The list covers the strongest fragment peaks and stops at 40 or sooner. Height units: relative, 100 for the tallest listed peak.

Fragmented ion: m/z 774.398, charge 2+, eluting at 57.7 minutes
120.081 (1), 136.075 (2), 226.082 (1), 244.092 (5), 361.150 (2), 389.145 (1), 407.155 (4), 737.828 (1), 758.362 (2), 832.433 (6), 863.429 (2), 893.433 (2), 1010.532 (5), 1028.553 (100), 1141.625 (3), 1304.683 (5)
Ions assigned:
Imm-F	120.081
Imm-Y	136.075
b2-H2O	226.082
b2	244.092
b3-H2O	389.145
b3	407.155
y6	832.433
y8	1028.553
Peptide call: ENYIPVSLFYFR
Match confidence: probable, 90%
Runners-up: nothing close
PTMs: none; Elemental formula: C76H106N16O19; Explained intensity: 84%; Bonds covered: 4 of 11; Protein match: Glutathione synthase substrate-binding domain-containing protein (PPAR00522_LOCUS19362, A0A7S0VK05); Residues: 45-56; Stretches of unproven order: E1-N2, P5-V6, S7-R12

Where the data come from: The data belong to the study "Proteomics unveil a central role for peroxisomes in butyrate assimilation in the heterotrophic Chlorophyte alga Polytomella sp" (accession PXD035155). The sample is from Polytomella sp. SAG 198.80. The study asks which metabolic pathways let the non-photosynthetic green alga Polytomella sp. assimilate butyrate, a volatile fatty acid found in dark fermentation effluents. Cells were grown on acetate or butyrate at 1 gC/L, sampled in exponential phase and compared by label-free quantitative proteomics, with three biological replicates per carbon source. The enzyme used for digestion was trypsin. What were the spectra measured on? Q Exactive HF.